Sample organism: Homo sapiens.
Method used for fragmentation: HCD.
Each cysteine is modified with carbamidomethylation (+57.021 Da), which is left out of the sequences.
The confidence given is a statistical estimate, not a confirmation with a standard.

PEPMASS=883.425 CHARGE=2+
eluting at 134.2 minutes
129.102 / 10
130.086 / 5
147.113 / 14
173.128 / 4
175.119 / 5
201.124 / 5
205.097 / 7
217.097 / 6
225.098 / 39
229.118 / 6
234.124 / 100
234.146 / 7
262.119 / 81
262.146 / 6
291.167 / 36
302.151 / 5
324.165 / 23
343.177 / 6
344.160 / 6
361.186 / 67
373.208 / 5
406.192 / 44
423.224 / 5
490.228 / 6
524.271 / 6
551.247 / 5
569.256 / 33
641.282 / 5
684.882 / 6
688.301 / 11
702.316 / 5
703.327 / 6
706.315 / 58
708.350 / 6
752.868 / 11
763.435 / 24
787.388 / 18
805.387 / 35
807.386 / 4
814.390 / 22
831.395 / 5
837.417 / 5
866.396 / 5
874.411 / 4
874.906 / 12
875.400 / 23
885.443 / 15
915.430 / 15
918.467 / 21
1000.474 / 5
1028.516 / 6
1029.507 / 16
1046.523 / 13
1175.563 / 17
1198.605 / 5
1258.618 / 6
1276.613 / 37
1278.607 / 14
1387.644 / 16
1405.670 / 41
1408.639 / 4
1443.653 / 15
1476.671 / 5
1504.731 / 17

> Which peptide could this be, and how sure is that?
NFVETEQIVHYN(deam)GSK (99%)

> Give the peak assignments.
y_1-H2O at 129.102; y_1-NH3 at 130.086; y_1 at 147.113; int(VE-CO) at 201.124; int(VE) at 229.118; a_2 at 234.124; y_2 at 234.146; b_2 at 262.119; y_3 at 291.167; b_3-H2O at 343.177; b_3-NH3 at 344.160; b_3 at 361.186; y_4 at 406.192; b_4 at 490.228; y_5-H2O at 551.247; y_5 at 569.256; y_6-H2O at 688.301; b_6-H2O at 702.316; y_12^2 at 703.327; y_6 at 706.315; y_13^2 at 752.868; y_7 at 805.387; parent-H2O^2 at 874.411; parent-NH3^2 at 874.906; parent-NH3^2 isotope at 875.400; y_8 at 918.467; y_9-H2O at 1028.516; y_9-NH3 at 1029.507; y_9 at 1046.523; y_10 at 1175.563; y_11-H2O at 1258.618; y_11 at 1276.613; y_12-H2O at 1387.644; y_12 at 1405.670; y_13 at 1504.731

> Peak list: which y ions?
y1, y2, y3, y4, y5, y6, y7, y8, y9, y10, y11, y12 and y13.

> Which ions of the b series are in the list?
b2, b3 and b4.

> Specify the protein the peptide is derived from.
Phosphatidylinositol-3-phosphatase SAC1 (SACM1L, Q9NTJ5), residues 236 to 250.

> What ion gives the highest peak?
The signal at m/z 234.124 corresponds to a_2, namely the first 2 residues (NF), charge 1+, minus CO.